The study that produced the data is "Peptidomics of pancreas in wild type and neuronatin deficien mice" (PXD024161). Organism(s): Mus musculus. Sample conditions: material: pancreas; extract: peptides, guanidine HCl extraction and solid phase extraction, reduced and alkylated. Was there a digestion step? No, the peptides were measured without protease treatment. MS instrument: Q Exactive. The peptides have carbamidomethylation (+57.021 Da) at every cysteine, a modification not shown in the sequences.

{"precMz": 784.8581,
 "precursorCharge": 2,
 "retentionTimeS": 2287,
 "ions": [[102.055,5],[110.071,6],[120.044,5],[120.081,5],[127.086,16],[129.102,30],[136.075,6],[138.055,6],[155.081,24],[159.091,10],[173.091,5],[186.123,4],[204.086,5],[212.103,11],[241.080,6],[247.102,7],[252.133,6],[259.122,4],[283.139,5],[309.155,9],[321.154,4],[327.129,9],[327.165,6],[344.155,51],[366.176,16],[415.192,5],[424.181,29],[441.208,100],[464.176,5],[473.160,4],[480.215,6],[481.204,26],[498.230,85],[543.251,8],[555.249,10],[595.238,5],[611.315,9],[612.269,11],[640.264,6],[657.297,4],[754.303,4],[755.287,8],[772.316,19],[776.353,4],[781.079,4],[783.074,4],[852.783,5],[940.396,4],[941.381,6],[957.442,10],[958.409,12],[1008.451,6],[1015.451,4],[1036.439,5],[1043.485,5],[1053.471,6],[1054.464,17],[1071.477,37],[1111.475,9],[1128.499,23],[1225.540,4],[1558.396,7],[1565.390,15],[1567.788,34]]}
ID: NGKDQNDWIGPPNN - 99%
Theoretical neutral mass: 1567.7015 Da | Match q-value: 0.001
Marked peaks:
- internal GP-CO, 127.09
- internal GP, 155.08
- imm W, 159.09
- internal GK, 186.12
- internal PN, 212.10
- y2, 247.10
- internal GPP, 252.13
- b3-NH3, 283.14
- internal PPN, 309.16
- y3-NH3, 327.13
- y3, 344.16
- internal GPPN, 366.18
- b4, 415.19
- y4-NH3, 424.18
- y4, 441.21
- internal DQND, 473.16
- y5-NH3, 481.20
- y5, 498.23
- b5, 543.25
- y6, 611.32
- b6-NH3, 640.26
- b6, 657.30
- b7-H2O, 754.30
- b7-NH3, 755.29
- b7, 772.32
- prec-NH3++, 776.35
- b8-H2O, 940.40
- b8-NH3, 941.38
- b8, 958.41
- y9-H2O, 1008.45
- a9, 1043.49
- b9-H2O, 1053.47
- b9-NH3, 1054.46
- b9, 1071.48
- b10-NH3, 1111.48
- b10, 1128.50
- b11, 1225.54